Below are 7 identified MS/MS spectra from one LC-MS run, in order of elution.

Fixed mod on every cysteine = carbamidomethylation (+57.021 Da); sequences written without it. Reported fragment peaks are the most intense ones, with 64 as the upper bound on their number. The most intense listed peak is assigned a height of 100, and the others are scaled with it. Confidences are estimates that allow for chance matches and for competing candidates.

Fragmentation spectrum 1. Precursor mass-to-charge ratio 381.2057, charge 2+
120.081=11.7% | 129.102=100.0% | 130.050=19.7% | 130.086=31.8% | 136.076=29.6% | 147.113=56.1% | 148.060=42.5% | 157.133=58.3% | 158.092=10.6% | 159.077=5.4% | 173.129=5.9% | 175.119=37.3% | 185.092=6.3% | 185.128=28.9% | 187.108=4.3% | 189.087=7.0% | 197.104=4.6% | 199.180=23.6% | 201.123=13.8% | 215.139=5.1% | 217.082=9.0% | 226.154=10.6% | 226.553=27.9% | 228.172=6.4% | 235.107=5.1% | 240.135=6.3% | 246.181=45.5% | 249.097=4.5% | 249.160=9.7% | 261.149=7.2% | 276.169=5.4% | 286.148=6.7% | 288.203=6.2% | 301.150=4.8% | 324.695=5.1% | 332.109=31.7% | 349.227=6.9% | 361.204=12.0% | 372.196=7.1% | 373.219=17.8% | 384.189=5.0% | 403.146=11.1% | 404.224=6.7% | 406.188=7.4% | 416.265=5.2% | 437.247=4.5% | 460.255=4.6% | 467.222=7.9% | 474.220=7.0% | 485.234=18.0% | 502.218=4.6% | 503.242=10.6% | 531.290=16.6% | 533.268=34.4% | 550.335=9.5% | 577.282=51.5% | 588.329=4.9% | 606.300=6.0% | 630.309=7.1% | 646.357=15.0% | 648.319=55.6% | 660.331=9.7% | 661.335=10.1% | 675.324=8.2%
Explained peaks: 129.102 -> y1-18, 130.086 -> y1-17, 147.113 -> y1, 157.133 -> a2, 185.128 -> b2, 228.172 -> y2-18, 246.181 -> y2, 332.109 -> int(SED), 361.204 -> y3, 372.196 -> prec-18^2+, 403.146 -> int(ASED), 577.282 -> y5, 630.309 -> y6-18, 648.319 -> y6
Rank 1: LASEDVK, probable, 95%
Protein: Methenyl tetrahydrofolate cyclohydrolase (Ferpe_1443, H9UDC1)

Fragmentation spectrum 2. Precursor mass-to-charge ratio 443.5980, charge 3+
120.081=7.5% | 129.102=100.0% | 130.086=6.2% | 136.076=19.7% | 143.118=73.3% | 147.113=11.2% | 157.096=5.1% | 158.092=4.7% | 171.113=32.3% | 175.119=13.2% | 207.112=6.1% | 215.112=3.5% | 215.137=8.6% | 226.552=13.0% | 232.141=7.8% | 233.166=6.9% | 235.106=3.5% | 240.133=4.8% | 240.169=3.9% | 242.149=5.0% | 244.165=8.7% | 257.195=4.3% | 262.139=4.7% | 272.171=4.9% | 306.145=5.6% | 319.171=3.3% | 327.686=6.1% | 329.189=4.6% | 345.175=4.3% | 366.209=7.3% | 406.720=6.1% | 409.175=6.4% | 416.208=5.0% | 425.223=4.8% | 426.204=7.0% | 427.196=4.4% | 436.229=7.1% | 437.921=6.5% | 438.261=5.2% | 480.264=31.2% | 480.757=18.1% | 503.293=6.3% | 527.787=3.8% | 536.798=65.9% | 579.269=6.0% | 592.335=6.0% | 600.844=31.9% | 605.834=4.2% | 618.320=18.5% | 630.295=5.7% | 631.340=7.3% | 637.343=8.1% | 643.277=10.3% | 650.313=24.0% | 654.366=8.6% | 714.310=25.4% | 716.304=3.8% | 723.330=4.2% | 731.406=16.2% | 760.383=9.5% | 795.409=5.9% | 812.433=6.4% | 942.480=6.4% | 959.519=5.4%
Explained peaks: 120.081 -> immonium F, 129.102 -> b2^2+, 158.092 -> y1-17, 175.119 -> y1, 240.169 -> b2-17, 257.195 -> b2, 272.171 -> y2, 306.145 -> int(FGT), 319.171 -> y5-17^2+, 327.686 -> y5^2+, 406.720 -> y7^2+, 437.921 -> prec-17^3+, 527.787 -> y9-18^2+, 536.798 -> y9^2+, 592.335 -> y10-17^2+, 600.844 -> y10^2+, 637.343 -> y5-17, 654.366 -> y5, 795.409 -> y7-17, 812.433 -> y7, 942.480 -> y8-17
Rank 1: KKIFGTPERPR, confident, 99%
Protein: Large ribosomal subunit protein uL18 (rplR, H9UD81)
Further peaks fit a co-eluting peptide: AVAYAM[+15.9949]DK, charge 2, m/z 442.71; its peaks: 147.113 -> y1, 171.113 -> b2, 242.149 -> b3, 262.139 -> y2, 409.175 -> y3, 643.277 -> y5, 714.310 -> y6

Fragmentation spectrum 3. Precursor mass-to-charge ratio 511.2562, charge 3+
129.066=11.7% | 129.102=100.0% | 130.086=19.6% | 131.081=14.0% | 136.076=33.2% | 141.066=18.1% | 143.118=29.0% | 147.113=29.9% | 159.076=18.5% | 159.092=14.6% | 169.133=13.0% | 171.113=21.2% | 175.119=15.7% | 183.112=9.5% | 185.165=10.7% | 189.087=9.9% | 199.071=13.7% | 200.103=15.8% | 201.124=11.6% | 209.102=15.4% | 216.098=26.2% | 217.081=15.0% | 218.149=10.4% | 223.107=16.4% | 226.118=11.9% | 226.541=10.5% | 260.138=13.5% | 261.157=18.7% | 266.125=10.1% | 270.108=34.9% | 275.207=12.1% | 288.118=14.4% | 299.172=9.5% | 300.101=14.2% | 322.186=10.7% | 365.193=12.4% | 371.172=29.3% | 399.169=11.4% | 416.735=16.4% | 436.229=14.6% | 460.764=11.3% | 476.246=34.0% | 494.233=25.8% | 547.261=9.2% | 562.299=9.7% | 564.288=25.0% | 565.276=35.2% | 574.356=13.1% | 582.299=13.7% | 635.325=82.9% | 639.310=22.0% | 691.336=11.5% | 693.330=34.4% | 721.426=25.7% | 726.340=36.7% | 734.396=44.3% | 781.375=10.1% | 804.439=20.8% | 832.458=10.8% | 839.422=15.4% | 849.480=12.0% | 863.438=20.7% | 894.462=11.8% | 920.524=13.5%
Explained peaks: 129.102 -> y1-18, 130.086 -> y1-17, 131.081 -> y2^2+, 136.076 -> immonium Y, 147.113 -> y1, 209.102 -> b2, 261.157 -> y2, 266.125 -> b3, 365.193 -> b4, 476.246 -> y4, 494.233 -> b5, 547.261 -> b6-18, 565.276 -> b6, 639.310 -> y5, 693.330 -> b7, 726.340 -> y6, 839.422 -> y7
Rank 1: AHGVEAQLSYSQNK, confident, 99%
Protein: Zn-dependent protease-like protein (Ferpe_1908, H9UEL4)

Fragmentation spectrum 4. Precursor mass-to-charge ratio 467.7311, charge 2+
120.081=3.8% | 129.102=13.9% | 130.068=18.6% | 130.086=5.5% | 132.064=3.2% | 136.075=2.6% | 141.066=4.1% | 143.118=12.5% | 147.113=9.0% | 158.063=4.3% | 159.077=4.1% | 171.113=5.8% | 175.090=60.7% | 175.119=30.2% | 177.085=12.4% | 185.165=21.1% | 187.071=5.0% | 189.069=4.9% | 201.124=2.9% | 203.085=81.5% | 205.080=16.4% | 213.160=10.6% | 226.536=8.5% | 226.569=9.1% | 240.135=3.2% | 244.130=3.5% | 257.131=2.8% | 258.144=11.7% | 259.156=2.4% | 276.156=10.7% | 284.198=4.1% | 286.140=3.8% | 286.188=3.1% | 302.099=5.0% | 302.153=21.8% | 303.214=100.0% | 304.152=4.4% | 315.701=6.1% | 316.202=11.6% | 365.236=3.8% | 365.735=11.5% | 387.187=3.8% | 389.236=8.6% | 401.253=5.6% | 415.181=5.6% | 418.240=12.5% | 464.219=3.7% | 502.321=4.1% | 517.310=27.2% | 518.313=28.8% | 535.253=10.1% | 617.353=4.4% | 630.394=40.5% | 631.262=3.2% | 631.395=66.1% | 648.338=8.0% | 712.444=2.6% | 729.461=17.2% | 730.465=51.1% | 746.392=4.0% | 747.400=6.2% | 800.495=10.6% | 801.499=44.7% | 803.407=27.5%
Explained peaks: 129.102 -> y1-18, 130.086 -> y1-17, 147.113 -> y1, 189.069 -> b2, 258.144 -> y2-18, 276.156 -> y2, 389.236 -> y3, 502.321 -> y4, 617.353 -> y5, 746.392 -> y6, 803.407 -> y7
Rank 1: MGEDILEK, probable, 90%
Protein: Aspartate carbamoyltransferase (Ferpe_0278, H9UA76)

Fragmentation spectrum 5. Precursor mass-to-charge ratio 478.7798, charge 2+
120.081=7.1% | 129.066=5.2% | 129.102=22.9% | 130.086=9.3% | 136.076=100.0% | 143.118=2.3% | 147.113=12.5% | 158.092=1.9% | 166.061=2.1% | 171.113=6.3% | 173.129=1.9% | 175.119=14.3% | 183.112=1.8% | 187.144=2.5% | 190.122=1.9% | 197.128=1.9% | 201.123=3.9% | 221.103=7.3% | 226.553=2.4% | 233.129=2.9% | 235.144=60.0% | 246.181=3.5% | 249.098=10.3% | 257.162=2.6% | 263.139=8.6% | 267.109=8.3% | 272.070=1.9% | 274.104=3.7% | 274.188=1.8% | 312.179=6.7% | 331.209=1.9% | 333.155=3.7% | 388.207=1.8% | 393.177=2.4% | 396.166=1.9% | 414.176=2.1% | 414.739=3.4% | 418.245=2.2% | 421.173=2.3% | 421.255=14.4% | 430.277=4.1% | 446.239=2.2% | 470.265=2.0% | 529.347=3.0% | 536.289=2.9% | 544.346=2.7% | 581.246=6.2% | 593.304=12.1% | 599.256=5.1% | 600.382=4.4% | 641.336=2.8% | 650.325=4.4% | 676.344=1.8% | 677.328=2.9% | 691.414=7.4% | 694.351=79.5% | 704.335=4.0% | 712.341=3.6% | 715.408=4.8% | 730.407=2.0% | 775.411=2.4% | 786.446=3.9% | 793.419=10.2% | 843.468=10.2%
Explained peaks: 143.118 -> a2, 158.092 -> y1-17, 171.113 -> b2, 175.119 -> y1, 257.162 -> y2-17, 274.188 -> y2, 331.209 -> y3, 430.277 -> y4, 470.265 -> prec-17^2+, 529.347 -> y5, 600.382 -> y6, 715.408 -> y7, 786.446 -> y8, 843.468 -> y9
Rank 1: LGADAVVGVR, probable, 90%
Protein: UPF0145 protein Ferpe_0833 (Ferpe_0833, H9UBQ6)

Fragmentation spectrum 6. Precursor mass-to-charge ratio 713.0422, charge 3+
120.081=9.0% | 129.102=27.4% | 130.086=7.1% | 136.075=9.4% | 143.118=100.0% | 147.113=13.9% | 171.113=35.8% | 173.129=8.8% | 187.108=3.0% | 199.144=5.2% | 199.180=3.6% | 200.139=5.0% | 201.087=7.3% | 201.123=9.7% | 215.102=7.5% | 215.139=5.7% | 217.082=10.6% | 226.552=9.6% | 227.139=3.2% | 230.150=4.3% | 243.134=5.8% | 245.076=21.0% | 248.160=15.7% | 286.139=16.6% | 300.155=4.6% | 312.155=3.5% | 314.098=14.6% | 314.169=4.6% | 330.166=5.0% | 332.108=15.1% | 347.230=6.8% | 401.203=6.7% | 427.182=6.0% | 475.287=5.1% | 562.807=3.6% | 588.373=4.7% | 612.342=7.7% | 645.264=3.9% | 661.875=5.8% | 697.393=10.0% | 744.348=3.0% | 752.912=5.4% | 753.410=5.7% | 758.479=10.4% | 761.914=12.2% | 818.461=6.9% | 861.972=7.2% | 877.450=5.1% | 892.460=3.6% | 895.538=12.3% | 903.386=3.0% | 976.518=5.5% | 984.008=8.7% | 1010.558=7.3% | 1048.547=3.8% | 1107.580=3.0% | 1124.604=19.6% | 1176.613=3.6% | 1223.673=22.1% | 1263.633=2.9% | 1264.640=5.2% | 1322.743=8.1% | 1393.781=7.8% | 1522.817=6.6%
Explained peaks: 129.102 -> y1-18, 130.086 -> y1-17, 143.118 -> a2, 147.113 -> y1, 171.113 -> b2, 173.129 -> int(SI-28), 187.108 -> int(VD-28), 199.144 -> int(VV), 201.087 -> int(EA), 201.123 -> int(SI), 215.102 -> int(VD), 215.139 -> int(IE-28), 217.082 -> int(ES), 230.150 -> y2-18, 243.134 -> int(IE), 245.076 -> int(DE), 248.160 -> y2, 286.139 -> b3, 300.155 -> int(EAV), 312.155 -> int(ESI-18), 314.098 -> int(DES-18), 314.169 -> int(IEA), 330.166 -> int(ESI), 332.108 -> int(DES), 347.230 -> y3, 401.203 -> int(SIEA), 475.287 -> y4, 562.807 -> y10^2+, 588.373 -> y5, 612.342 -> y11^2+, 661.875 -> y12^2+, 697.393 -> y13^2+, 752.912 -> y14-18^2+, 753.410 -> y14-18^2+ iso1, 758.479 -> y7, 761.914 -> y14^2+, 818.461 -> y15^2+, 861.972 -> y16^2+, 895.538 -> y8, 984.008 -> y18^2+, 1010.558 -> y9, 1107.580 -> y10-17, 1124.604 -> y10, 1223.673 -> y11, 1322.743 -> y12, 1393.781 -> y13, 1522.817 -> y14
Rank 1: AVDESIEAVVNDHGLLQVTK, confident, 99%
Protein: EF-hand domain-containing protein (Ferpe_1780, H9UE90)

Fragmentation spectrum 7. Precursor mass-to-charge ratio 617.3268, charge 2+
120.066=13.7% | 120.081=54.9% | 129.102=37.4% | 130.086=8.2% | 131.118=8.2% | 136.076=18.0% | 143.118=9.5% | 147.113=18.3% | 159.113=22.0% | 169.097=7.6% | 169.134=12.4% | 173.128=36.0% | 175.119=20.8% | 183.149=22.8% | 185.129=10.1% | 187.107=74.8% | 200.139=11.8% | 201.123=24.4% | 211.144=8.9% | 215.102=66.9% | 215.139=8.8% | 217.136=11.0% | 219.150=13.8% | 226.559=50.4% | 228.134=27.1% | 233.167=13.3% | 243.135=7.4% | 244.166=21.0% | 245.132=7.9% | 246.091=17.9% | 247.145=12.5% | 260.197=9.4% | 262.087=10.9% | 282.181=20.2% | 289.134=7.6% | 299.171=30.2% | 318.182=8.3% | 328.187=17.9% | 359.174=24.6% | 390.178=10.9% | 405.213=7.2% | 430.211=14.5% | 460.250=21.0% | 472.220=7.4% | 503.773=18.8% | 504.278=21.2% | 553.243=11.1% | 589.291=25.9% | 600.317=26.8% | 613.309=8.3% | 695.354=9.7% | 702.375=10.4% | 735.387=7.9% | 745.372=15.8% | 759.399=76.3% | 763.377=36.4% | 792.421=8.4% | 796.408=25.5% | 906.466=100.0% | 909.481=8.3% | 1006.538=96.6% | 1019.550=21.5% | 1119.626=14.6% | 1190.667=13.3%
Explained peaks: 120.081 -> immonium F, 175.119 -> y1, 187.107 -> a2, 215.102 -> b2, 318.182 -> int(IFG), 328.187 -> b3, 460.250 -> y4, 589.291 -> y5, 702.375 -> y6, 759.399 -> y7, 906.466 -> y8, 1019.550 -> y9
Rank 1: DVIFGIEGVER, confident, 99%
Protein: DUF2520 domain-containing protein (Ferpe_1613, H9UDS9)
Further peaks fit a co-eluting peptide: VSLMNLAIPITCKYPK, charge 3, m/z 616.67; its peaks: 147.113 -> y1, 244.166 -> y2, 695.354 -> y5, 909.481 -> y7, 1006.538 -> y8, 1119.626 -> y9

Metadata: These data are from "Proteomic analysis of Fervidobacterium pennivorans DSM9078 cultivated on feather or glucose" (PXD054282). The origin of the sample is Fervidobacterium pennivorans DSM 9078. Recorded for this sample: strain: DSM 9078; genome: CP003260. Digest: trypsin. The spectra were recorded on Orbitrap Exploris 480.